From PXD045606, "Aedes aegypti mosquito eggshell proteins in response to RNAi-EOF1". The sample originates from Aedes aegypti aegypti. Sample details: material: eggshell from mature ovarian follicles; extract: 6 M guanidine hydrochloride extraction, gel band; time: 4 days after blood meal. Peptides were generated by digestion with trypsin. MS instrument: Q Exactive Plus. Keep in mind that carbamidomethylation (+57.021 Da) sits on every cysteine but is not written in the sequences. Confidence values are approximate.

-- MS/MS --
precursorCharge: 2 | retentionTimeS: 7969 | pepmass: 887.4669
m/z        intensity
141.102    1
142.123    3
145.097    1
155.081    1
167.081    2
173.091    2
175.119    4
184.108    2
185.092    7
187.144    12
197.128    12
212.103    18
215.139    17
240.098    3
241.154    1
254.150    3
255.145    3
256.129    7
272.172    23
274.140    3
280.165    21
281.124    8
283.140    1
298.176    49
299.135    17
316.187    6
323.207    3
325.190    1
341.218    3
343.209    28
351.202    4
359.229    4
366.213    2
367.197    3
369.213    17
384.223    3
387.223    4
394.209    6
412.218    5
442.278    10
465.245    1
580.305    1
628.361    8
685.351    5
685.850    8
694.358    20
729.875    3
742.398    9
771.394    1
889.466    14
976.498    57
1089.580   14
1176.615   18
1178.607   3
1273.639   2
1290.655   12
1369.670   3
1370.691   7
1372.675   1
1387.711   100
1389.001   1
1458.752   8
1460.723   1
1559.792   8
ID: ITTAPNSISFNWVAPR, secure
Modified residues: none; Calculated mass: 1772.9210 Da; Mass error: -1.0 ppm; Matched intensity: 88%; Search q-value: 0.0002; Precursor neutral mass: 1772.919 Da; Order taken from the database: I1-T2
Peaks accounted for: 1387.71 [y12] | 976.50 [y8] | 298.18 [b3-H2O] | 343.21 [y3] | 272.17 [y2] | 694.36 [y12^2+] | 1176.62 [y10] | 212.10 [internal PN] | 369.21 [b4-H2O] | 215.14 [b2] | 299.14 [internal PNS] | 1089.58 [y9] | 889.47 [y7] | 197.13 [b2-H2O] | 1290.66 [y11] | 187.14 [a2] | 442.28 [y4] | 742.40 [y6] | 628.36 [y5] | 685.85 [y12-NH3^2+] | 1458.75 [y13] | 1559.79 [y14] | 281.12 [internal PNS-H2O] | 256.13 [internal TTA-H2O] | 1370.69 [y12-NH3] | 316.19 [b3] | 685.35 [b7] | 412.22 [internal PNSI] | 175.12 [y1] | 359.23 [a4] | 387.22 [b4] | 255.15 [y2-NH3] | 729.88 [y13^2+] | 274.14 [internal TTA] | 1273.64 [y11-NH3] | 184.11 [internal PN-CO] | 173.09 [internal TA] | 145.10 [internal TA-CO] | 771.39 [y14-H2O^2+] | 155.08 [internal TA-H2O] | 580.31 [b6-H2O] | 283.14 [internal APN]